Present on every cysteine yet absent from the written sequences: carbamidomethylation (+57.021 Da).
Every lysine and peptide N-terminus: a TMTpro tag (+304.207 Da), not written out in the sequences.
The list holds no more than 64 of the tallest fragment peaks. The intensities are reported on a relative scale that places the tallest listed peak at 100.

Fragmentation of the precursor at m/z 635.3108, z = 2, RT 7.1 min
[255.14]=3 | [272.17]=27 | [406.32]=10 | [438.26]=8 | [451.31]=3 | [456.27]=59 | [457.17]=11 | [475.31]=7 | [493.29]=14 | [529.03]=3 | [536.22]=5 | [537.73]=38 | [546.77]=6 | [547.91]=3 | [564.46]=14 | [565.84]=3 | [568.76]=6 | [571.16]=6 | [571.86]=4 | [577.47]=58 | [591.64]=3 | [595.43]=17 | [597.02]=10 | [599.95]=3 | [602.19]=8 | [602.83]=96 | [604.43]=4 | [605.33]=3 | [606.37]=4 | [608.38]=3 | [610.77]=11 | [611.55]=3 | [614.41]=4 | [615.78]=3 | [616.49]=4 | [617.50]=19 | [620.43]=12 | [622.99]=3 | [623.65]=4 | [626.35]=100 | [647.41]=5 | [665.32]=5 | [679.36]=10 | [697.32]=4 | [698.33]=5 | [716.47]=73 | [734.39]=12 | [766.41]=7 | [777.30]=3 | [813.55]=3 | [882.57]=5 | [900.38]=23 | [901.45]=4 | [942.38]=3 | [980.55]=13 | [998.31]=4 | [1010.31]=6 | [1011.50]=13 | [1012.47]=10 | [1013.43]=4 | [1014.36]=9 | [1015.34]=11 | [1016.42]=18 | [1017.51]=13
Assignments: 272.17 = y2 +PR, 536.22 = y4 +PS(ph), 777.30 = y7 +PGS, 406.32 = b1 +T, 493.29 = b2 +S, 647.41 = b4 +PG, 734.39 = b5 +S, 998.31 = b7 +PS(ph), 255.14 = y2-NH3, 438.26 = y4-H3PO4, 679.36 = y7-H3PO4, 766.41 = y8-H3PO4, 475.31 = b2-H2O, 716.47 = b5-H2O, 813.55 = b6-H2O, 900.38 = b7-H3PO4, 980.55 = b7-H2O, 626.35 = precursor-H2O++, 901.45 = b7-H3PO4 isotope
ID: TSPGSPS(ph)PR
Chance of being right: 0.70
Lower-ranked matches: TSPGS(ph)PSPR (0.30)
The fragments leave the site open.

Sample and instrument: Sample species: Mus musculus. Recorded for this sample: strain: Collaborative Cross strains (mixed in multiplex); material: kidney; treatment: fasted 6 hours; extract: Fe-NTA phosphopeptide enrichment; multiplexed samples: male and female mice of 58 Collaborative Cross strains plus pooled reference. Digestion: trypsin. Fragmentation = CID. Fragment tolerance: 0.5 m/z.